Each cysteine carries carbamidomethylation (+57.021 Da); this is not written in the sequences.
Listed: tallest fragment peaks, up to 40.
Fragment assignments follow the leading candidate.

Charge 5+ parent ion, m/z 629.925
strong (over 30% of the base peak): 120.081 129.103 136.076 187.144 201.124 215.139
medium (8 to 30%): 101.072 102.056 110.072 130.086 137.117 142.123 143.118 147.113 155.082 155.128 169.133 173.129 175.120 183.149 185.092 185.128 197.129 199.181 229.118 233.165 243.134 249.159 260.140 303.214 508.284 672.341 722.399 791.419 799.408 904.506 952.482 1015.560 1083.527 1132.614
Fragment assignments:
101.072 → imm(Q)
102.056 → imm(E)
120.081 → imm(F)
129.103 → y_1-H2O
130.086 → y_1-NH3
136.076 → imm(Y)
147.113 → y_1
303.214 → y_2
672.341 → y_10(2+)
791.419 → b_6
904.506 → b_7
952.482 → y_7
1083.527 → y_8
1132.614 → b_9
Candidates, best first:
* FNRYPLIIDPSGQATEFIMNEYKDRK 0.90
Chemical formula: C142H217N37O42S
Explained intensity: 42%
Cleavages seen: 8 of 25
Protein: Cytoplasmic dynein 1 heavy chain 1 (DYNC1H1, Q14204)
Protein positions: 3583-3608
Measured neutral mass: 3144.589 Da

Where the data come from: The sample under study is from Homo sapiens. Conditions of this sample: material: breast tumour tissue (FFPE) spiked with super-SILAC mix. Enzyme used for proteolysis: trypsin. Fragmentation | HCD.